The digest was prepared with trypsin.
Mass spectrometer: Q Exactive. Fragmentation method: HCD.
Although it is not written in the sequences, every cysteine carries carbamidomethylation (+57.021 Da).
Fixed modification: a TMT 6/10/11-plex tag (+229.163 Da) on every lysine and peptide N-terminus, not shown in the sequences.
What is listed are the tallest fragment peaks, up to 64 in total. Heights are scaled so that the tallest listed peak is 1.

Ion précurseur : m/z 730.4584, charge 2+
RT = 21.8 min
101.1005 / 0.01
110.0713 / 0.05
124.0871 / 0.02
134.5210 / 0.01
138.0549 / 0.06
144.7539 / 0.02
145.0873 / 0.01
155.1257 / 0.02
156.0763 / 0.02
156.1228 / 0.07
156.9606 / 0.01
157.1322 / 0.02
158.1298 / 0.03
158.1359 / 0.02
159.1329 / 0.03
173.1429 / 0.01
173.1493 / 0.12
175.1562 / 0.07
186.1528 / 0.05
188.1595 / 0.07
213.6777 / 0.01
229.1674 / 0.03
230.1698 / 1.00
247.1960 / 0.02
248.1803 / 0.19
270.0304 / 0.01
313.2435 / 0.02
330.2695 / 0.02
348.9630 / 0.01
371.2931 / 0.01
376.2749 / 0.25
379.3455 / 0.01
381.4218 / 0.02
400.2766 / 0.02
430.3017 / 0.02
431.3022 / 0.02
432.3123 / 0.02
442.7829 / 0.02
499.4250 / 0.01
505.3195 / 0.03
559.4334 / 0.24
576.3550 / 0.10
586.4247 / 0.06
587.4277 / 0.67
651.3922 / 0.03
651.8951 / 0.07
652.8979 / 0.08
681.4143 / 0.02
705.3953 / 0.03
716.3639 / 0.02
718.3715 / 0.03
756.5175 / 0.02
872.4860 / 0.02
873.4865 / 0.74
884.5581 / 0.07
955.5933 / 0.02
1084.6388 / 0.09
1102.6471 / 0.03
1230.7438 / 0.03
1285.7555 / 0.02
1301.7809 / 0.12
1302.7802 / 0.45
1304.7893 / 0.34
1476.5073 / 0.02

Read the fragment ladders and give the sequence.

In neutral form, the 2+ precursor at m/z 730.4584 has a mass of 1458.902 Da.

Start at 19.018 (water plus a proton) and follow the y series from the C-terminus:
y1 376.2749: +357.2571 = K(+229.16)
y2 505.3195: +129.0446 = E
y3 576.3550: +71.0355 = A
y4 705.3953: +129.0403 = E
y6 873.4865: +168.0912 = a gap that fits A + P (order open)
Spacing between the final y ion and MH+: 586.42 = K(+229.16) with the terminal +229.16

Stepping through the b ions from the N-terminus, beginning from a proton (1.007):
b1 587.4277: +586.4204 = K(+229.16) with the terminal +229.16
b? 884.5581: +297.1304 = an open gap
b? 955.5933: +71.0352 = A
b? 1084.6388: +129.0455 = E
Spacing between the final b ion and MH+ minus water: 357.26 = K(+229.16)

From these steps alone: K<168.0912>EAEK.

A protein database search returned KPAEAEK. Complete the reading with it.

168.0912: PA, 168.090 by calculation
Peptide mass: 1458.901 Da (calculated).

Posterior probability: 0.90
Annotated peaks:
230.1698 whole tag
376.2749 y1+
442.7829 b4++
505.3195 y2+
559.4334 a1+
576.3550 y3+
587.4277 b1+
705.3953 y4+
873.4865 y6+
884.5581 b4+
955.5933 b5+
1084.6388 b6+